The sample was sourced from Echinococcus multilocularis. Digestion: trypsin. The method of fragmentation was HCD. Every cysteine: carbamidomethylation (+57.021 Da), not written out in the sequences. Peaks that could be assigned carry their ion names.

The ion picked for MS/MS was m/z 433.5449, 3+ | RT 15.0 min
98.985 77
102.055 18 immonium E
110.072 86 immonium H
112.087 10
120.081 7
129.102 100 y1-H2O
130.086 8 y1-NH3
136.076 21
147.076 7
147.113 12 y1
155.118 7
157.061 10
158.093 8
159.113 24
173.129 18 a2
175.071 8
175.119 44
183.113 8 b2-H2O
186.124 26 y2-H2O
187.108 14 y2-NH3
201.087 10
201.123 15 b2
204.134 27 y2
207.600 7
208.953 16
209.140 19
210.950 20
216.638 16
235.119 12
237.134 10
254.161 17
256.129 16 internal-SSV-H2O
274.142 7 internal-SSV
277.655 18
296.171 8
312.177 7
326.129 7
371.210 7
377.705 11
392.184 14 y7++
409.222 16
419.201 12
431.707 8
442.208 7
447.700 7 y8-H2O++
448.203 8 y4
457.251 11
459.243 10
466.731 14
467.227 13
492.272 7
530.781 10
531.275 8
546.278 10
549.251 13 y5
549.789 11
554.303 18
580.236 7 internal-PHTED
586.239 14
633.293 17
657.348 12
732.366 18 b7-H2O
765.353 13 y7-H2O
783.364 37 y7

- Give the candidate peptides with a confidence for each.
  LSSVEPHTEDGK
Posterior probability: 99%

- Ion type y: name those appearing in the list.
  y1, y2, y4, y5 and y7.

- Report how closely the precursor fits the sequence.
  theoretical_mz=433.5456; error=-1.6 ppm.

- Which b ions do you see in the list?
  b2.